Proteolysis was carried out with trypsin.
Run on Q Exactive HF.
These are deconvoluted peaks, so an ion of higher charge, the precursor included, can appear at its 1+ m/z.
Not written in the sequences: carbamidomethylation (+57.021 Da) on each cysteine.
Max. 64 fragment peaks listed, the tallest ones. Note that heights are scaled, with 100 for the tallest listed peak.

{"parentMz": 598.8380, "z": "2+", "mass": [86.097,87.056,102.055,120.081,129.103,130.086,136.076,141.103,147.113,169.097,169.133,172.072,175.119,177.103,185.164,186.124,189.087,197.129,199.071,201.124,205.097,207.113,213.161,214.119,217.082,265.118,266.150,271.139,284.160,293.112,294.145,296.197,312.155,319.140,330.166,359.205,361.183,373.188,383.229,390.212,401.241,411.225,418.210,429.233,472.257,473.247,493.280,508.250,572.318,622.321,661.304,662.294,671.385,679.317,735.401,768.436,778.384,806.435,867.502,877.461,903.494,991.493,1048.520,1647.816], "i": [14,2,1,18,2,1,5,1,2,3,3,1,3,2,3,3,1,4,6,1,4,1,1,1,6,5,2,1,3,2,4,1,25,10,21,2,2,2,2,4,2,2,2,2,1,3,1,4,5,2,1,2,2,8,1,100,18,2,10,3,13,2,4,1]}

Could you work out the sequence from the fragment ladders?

The uncharged mass of the precursor at m/z 598.8380 (2+) is 1195.661 Da.

y series, reading in from the C-terminus, initial value water plus a proton (19.018):
y1 175.119: +156.101 = R
y3 359.205: +184.086 = possibly P + S
y4 473.247: +114.042 = N
y5 572.318: +99.071 = V
y6 671.385: +99.067 = V
y7 768.436: +97.051 = P
y8 867.502: +99.066 = V
Intact peptide (MH+) less the final y ion: 329.17 = a stretch that the mass alone does not identify

Stepping through the b ions from the N-terminus, beginning from a proton (1.007):
b2 217.082: +216.075 = possibly D + T, or E + S
b3 330.166: +113.084 = L/I
b4 429.233: +99.067 = V

Reading, N- to C-terminus: [216.075 Da]LVPVVN[184.086 Da]R (unresolved stretches are given as masses). Read L as L or I.

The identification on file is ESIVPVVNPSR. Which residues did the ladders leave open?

ES accounts for the 216.075 gap (calc. 216.075).
PS accounts for the 184.086 gap (calc. 184.085).
Whole peptide: calculated 1195.656 Da, measured 1195.661.

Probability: 0.99
Annotation:
- y7, 768.44
- b3-H2O, 312.16
- b3, 330.17
- immonium L/I, 86.10
- y8, 867.50
- b2, 217.08
- b2-H2O, 199.07
- y5, 572.32
- int VP, 197.13
- int VP-CO, 169.13
- y1, 175.12
- int VN-CO, 186.12
- y4, 473.25
- int IV-CO, 185.16
- b4, 429.23
- immonium N, 87.06
- b4-H2O, 411.23
- y6, 671.39
- a4, 401.24
- y3, 359.21
- int VPV, 296.20
- int VN, 214.12
- int SI, 201.12
- a1, 102.06
- int IV, 213.16
- a2, 189.09